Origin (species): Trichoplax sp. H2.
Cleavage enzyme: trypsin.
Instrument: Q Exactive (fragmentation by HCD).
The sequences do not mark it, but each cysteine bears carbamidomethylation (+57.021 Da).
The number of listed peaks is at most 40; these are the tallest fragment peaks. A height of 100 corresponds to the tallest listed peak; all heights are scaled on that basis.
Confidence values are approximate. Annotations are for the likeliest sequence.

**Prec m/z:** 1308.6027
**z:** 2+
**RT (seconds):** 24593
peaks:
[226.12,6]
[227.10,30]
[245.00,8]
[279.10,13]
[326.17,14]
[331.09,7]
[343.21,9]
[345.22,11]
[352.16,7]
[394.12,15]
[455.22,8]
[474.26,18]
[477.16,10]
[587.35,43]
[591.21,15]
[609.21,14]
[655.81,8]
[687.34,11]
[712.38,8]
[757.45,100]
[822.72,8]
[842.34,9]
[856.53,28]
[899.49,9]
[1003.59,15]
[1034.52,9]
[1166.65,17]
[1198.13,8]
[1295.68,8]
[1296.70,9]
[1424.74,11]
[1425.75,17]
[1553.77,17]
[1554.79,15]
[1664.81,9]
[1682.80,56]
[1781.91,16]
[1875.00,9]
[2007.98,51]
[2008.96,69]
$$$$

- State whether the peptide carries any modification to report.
  No, none.

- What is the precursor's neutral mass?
  Neutral mass: 2615.191 Da; formula: (m/z − 1.00728) × 2.

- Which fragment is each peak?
  227.10 (PE internal) | 279.10 (b2) | 326.17 (PEV internal) | 345.22 (y3) | 394.12 (b3) | 474.26 (y4) | 477.16 (b4-H2O) | 587.35 (y5) | 591.21 (b5-H2O) | 609.21 (b5) | 757.45 (y7) | 856.53 (y8) | 1003.59 (y9) | 1166.65 (y10) | 1295.68 (y11) | 1424.74 (y12) | 1425.75 (y12 iso1) | 1553.77 (y13) | 1664.81 (y14-H2O) | 1682.80 (y14) | 1781.91 (y15) | 2007.98 (y17)

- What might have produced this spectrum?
  YDDTNPEVEEEEYFVGILEAVR
ID confidence: high

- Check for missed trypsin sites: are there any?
  It has none.